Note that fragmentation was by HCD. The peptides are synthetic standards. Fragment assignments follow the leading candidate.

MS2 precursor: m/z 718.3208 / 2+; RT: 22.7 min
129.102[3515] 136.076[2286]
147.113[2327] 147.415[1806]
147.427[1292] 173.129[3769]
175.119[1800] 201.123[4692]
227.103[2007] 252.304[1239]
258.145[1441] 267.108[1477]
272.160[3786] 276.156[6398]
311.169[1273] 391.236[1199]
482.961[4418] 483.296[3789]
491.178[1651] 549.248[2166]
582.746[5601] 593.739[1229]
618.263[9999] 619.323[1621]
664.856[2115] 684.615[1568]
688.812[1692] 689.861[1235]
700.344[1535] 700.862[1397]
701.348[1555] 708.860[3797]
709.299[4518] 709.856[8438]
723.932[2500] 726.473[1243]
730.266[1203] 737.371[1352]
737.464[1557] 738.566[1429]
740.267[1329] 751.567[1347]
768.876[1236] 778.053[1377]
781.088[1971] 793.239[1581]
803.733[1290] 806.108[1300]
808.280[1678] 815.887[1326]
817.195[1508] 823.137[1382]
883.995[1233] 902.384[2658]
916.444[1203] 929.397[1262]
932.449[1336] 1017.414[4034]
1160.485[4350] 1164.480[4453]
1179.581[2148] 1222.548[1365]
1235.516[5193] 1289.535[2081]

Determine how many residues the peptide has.
The peptide is 13 residues long.

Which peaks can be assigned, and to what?
129.102 y(1)-H2O; 147.113 y(1); 173.129 a(2); 201.123 b(2); 258.145 y(2)-H2O; 267.108 internal EH; 272.160 b(3); 276.156 y(2); 549.248 y(5); 582.746 y(10)(2+); 618.263 y(11)(2+); 902.384 y(8); 1017.414 y(9); 1160.485 b(11); 1164.480 y(10); 1235.516 y(11); 1289.535 b(12)

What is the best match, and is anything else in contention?
SLAFDSEHSADEK
Assignment confidence: 0.99
Competing matches: none

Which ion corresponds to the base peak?
The peak at m/z 618.263 comes from y(11)(2+), that is, the last 11 residues (AFDSEHSADEK), charge 2+.

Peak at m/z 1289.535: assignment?
Peak m/z 1289.535 -> b(12): the first 12 residues (SLAFDSEHSADE), charge 1+.

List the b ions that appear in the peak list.
b2, b3, b11 and b12.